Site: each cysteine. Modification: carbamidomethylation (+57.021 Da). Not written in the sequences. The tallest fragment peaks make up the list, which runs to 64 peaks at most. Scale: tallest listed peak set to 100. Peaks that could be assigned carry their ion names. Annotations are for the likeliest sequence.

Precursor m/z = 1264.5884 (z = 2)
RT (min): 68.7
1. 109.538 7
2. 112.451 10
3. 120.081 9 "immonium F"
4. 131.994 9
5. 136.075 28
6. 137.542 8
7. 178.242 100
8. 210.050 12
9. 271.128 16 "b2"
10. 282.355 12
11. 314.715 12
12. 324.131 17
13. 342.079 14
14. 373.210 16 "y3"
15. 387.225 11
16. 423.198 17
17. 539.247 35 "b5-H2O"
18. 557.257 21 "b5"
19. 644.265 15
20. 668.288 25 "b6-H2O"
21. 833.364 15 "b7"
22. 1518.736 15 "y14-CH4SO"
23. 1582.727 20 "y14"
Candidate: [+42.0106]-VEANTEFISIAEAIDM[+15.9949]FESPEK (prob. 40%)
Observed mass: 2527.162 Da

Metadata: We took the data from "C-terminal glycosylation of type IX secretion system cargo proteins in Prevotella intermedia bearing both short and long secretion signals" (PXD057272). Sample species: Prevotella intermedia ATCC 25611 = DSM 20706. Conditions of this sample: strain: ATCC 25611; medium: brain-heart infusion and tryptic soy broth with hemin, vitamin K and cysteine; time: 24 h growth. Proteolysis: trypsin. Data acquired on Orbitrap Fusion Lumos.